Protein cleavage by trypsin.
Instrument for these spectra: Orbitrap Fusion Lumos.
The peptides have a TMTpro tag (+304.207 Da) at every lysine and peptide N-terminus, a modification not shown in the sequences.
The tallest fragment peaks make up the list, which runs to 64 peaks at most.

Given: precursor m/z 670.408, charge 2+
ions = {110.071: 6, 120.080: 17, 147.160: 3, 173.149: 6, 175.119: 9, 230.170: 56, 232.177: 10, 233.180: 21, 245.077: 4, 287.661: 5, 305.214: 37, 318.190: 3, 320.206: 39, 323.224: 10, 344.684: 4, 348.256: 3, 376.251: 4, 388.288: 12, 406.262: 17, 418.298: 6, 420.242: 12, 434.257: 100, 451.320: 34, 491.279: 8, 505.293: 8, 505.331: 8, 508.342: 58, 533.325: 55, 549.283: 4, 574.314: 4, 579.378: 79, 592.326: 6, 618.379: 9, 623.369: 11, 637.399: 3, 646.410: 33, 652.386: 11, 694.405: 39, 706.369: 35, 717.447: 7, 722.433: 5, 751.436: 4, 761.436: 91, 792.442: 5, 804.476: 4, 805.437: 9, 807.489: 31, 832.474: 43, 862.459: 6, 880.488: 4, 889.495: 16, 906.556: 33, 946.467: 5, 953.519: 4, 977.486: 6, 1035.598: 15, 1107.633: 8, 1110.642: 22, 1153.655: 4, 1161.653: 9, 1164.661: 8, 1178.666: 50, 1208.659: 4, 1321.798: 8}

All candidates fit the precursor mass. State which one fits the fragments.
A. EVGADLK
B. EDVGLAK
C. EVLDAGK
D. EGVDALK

C
Ion types: b and y; matched: 6 for A, 5 for B, 12 for C and 5 for D.

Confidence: almost certain
Assigned peaks:
y1	451.320
y2	508.342
y3	579.378
y4	694.405
y5	807.489
y6	906.556
b1	434.257
b2	533.325
b3	646.410
b4	761.436
b5	832.474
b6	889.495
a1	406.262
a2	505.331
a5	804.476
tag ion	305.214